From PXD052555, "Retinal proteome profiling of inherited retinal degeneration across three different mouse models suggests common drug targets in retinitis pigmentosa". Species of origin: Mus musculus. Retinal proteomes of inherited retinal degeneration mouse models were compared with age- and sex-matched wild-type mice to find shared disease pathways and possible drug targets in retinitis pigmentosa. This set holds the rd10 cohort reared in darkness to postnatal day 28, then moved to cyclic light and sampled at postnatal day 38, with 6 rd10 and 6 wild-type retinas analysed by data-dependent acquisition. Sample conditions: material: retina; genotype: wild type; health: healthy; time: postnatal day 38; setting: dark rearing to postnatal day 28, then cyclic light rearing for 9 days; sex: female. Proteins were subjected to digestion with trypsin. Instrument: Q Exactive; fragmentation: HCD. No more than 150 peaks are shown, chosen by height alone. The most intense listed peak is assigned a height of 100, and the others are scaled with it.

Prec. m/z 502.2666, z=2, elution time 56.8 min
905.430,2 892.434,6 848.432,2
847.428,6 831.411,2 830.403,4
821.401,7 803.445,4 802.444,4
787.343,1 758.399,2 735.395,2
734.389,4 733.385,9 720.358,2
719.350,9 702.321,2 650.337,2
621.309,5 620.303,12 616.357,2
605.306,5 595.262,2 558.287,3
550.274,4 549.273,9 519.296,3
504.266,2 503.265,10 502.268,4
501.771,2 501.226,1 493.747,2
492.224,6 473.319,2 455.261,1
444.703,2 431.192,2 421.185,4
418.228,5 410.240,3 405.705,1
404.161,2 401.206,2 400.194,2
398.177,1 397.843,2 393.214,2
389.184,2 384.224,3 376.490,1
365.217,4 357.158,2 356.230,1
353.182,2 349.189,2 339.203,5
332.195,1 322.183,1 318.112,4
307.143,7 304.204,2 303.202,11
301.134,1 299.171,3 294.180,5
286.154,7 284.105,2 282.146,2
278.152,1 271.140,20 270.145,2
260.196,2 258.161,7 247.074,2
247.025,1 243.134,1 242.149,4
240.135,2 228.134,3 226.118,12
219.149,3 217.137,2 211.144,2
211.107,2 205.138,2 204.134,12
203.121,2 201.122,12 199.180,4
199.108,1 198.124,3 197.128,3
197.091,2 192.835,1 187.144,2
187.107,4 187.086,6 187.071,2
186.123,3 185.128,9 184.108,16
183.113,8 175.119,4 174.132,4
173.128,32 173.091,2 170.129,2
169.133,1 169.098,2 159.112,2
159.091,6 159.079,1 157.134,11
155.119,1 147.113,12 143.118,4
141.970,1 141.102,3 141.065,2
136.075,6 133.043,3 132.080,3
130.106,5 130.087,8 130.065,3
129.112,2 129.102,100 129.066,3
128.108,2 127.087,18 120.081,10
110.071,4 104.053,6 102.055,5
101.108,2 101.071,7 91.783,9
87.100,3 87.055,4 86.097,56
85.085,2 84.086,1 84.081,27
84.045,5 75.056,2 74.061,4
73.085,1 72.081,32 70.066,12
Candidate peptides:
* [Carbamidomethyl]-VNLAMDVGK (prob. 90%)
Modified residues: carbamidomethylation on the N-terminus; Chemical formula: C42H74N12O14S; Calculated mass: 1002.5168 Da; Precursor error: +1.8 ppm; Explained intensity: 50%; Backbone bonds with an ion: 8 of 8; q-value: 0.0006; Protein match: Pyruvate kinase PKM (Pkm, P52480); Residues: 490-498; Neutral mass: 1002.519 Da
Peak assignments: 72.08: imm. V; 73.09: imm. V M+1; 84.08: imm. K-NH3; 85.09: imm. K-NH3 M+1; 86.10: imm. L/I; 87.06: imm. N; 87.10: imm. L/I M+1; 101.11: imm. K; 104.05: imm. M; 129.10: a1; 130.09: y1-NH3; 147.11: y1; 157.13: LA-CO internal; 185.13: LA internal; 186.12: y2-H2O; 187.11: y2-NH3; 204.13: y2; 205.14: y2 M+1; 228.13: NL internal; 247.07: MD internal; 271.14: b2; 299.17: NLA internal; 303.20: y3; 304.20: y3 M+1; 318.11: AMD internal; 356.23: a3; 384.22: b3; 401.21: y4-NH3; 418.23: y4; 431.19: LAMD internal; 455.26: b4; 493.75: p-NH3 2+; 502.27: p 2+; 549.27: y5; 550.27: y5 M+1; 620.30: y6; 621.31: y6 M+1; 733.39: y7; 734.39: y7 M+1; 735.40: y7 M+2; 830.40: y8-NH3; 831.41: y8-NH3 M+1; 847.43: y8; 848.43: y8 M+1